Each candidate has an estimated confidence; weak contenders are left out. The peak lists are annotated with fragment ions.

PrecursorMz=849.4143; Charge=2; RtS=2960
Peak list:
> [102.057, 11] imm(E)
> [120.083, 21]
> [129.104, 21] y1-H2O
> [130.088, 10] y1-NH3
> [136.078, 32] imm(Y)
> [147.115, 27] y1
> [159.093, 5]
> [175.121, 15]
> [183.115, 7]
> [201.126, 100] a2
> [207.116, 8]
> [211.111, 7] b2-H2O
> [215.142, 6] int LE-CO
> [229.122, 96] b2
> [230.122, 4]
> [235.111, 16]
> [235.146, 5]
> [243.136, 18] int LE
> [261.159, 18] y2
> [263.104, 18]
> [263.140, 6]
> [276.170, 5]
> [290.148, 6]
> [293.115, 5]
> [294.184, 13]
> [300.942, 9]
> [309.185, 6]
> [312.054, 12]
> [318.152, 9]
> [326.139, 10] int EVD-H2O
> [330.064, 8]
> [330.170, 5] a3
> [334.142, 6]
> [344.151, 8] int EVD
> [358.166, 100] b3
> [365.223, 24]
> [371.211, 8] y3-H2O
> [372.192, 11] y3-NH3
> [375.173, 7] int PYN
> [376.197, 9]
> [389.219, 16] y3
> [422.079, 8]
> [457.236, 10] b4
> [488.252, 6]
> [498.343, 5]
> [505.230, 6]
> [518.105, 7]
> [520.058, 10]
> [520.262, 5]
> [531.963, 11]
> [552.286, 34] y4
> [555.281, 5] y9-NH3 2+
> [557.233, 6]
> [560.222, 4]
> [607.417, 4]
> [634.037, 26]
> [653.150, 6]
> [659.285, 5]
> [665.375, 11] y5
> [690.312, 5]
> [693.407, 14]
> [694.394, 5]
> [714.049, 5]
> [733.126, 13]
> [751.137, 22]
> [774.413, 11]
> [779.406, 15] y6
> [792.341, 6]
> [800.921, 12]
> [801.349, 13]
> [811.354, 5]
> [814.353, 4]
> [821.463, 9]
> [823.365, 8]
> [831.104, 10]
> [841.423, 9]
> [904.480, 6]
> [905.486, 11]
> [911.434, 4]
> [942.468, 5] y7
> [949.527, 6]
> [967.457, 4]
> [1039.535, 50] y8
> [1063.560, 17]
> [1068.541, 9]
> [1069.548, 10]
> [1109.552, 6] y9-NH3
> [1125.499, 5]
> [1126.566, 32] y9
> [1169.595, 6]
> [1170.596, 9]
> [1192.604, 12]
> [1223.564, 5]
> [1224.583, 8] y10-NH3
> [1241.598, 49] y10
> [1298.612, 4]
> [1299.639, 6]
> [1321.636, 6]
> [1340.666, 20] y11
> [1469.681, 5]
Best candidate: DLEVDSPYNLYQNK
Reliability: 99%
Mass error: +11.5 ppm; Intensity explained: 55%; Backbone bonds with an ion: 12 of 13; Source protein: Endolytic murein transglycosylase (mltG, A0A7Z8CXL3); Order not shown by the fragments: D1-L2

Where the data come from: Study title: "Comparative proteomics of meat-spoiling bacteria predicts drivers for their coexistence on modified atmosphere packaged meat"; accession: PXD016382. The sample: material: bacterial cells; medium: meat simulation medium; time: exponential growth phase. The digestion used trypsin. Measured on Q Exactive HF-X (HCD).